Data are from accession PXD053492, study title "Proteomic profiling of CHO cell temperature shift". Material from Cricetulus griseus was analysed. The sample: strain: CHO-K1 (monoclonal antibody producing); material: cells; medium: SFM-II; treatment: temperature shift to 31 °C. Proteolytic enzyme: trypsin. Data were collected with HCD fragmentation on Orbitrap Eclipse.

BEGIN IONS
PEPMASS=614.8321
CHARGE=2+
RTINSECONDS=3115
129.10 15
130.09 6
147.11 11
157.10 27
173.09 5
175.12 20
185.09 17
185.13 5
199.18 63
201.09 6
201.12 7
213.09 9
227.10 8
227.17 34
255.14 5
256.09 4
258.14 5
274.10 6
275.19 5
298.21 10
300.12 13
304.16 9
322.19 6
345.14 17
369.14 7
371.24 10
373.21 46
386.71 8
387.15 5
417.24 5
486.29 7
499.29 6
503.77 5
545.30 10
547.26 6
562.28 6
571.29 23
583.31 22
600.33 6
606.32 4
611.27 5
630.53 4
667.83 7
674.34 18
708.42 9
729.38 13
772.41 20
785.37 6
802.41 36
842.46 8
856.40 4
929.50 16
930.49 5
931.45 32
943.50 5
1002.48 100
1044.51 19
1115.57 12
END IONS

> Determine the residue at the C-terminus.
Arginine (R)

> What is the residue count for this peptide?
A total of 10 residues.

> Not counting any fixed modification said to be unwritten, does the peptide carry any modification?
No, none.

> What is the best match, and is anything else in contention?
LLAEQEQLER
Match probability: 0.90

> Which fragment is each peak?
m/z 1002.48: y8
m/z 199.18: a2
m/z 802.41: y6
m/z 227.17: b2
m/z 931.45: y7
m/z 175.12: y1
m/z 674.34: y5
m/z 1115.57: y9
m/z 298.21: b3
m/z 545.30: y4
m/z 304.16: y2
m/z 369.14: int EQE-H2O
m/z 785.37: y6-NH3
m/z 201.09: int AE
m/z 173.09: int AE-CO
m/z 417.24: y3
m/z 387.15: int EQE
m/z 185.13: int LA
m/z 606.32: parent-NH3^2+

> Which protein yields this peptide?
Switch-associated protein 70 (Swap70, G3I801), residues 330 to 339.

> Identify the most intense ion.
m/z 1002.48 is y8: the last 8 residues (AEQEQLER), charge 1+.

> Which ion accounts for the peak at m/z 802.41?
m/z 802.41 is y6: the last 6 residues (QEQLER), charge 1+.